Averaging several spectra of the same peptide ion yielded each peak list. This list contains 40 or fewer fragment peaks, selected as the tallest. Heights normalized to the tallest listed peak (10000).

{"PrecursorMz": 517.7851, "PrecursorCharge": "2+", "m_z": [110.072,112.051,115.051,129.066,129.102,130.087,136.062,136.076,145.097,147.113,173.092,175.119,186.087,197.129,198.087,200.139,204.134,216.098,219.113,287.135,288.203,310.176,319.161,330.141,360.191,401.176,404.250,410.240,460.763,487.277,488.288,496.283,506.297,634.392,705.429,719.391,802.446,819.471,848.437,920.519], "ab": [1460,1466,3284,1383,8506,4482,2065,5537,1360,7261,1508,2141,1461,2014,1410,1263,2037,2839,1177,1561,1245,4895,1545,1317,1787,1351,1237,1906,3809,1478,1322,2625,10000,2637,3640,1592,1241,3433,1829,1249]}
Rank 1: [Carbamyl]-ATNAKPVYK
Probability correct: 99%
Monoisotopic mass: 1033.5556 Da | Intensity explained: 75% | Bond coverage: 7 of 8 | Taxon: Escherichia coli | Stretches of unproven order: P6-V7
Matched peaks: 115.051 = b1, 129.102 = y1-H2O, 130.087 = y1-NH3, 136.076 = imm(Y), 147.113 = y1, 186.087 = internal NA, 197.129 = internal PV, 198.087 = b2-H2O, 200.139 = internal AK, 216.098 = b2, 287.135 = internal TNA, 310.176 = y2, 330.141 = b3, 360.191 = internal PVY, 401.176 = b4, 410.240 = y7^2, 460.763 = y8^2, 488.288 = y4-H2O, 506.297 = y4, 634.392 = y5, 705.429 = y6, 802.446 = y7-NH3, 819.471 = y7, 920.519 = y8

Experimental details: In terms of species, the sample is from Escherichia coli. Fragmentation technique: HCD.